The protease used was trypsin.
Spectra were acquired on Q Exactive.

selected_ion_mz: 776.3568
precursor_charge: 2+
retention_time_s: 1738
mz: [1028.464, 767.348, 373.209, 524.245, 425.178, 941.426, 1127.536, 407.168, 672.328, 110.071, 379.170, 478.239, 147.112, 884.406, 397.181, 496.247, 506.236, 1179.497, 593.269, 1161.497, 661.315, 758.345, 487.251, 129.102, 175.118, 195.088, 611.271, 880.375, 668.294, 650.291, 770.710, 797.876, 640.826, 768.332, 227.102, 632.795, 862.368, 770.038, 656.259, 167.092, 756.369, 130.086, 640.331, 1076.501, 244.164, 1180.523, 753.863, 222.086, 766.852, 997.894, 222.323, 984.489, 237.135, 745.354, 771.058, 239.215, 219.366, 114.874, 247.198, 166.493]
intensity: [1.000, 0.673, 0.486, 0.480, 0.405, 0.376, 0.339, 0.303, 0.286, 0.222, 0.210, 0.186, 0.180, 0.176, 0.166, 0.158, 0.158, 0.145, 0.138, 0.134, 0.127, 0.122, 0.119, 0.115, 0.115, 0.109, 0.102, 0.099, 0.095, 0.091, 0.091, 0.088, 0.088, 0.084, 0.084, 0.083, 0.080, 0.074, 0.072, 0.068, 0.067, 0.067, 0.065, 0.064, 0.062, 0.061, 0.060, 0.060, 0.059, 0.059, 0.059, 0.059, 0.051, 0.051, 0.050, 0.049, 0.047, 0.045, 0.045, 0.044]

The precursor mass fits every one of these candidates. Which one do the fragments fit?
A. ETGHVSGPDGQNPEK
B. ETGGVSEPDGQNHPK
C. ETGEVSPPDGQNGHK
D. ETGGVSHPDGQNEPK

ETGHVSGPDGQNPEK, candidate A.

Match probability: 99%
Explained peaks:
y10: 1028.46
parent-H2O++: 767.35
y3: 373.21
b5: 524.25
b4: 425.18
y9: 941.43
y11: 1127.54
b4-H2O: 407.17
y6: 672.33
imm H: 110.07
y1: 147.11
y8: 884.41
a4: 397.18
a5: 496.25
b5-H2O: 506.24
b12: 1179.50
b6-H2O: 593.27
b12-H2O: 1161.50
y13++: 661.32
y4: 487.25
y1-H2O: 129.10
int GH: 195.09
b6: 611.27
b9: 880.38
b7: 668.29
b7-H2O: 650.29
int PE: 227.10
y12++: 632.80
b9-H2O: 862.37
int GH-CO: 167.09
y1-NH3: 130.09
int HV: 237.14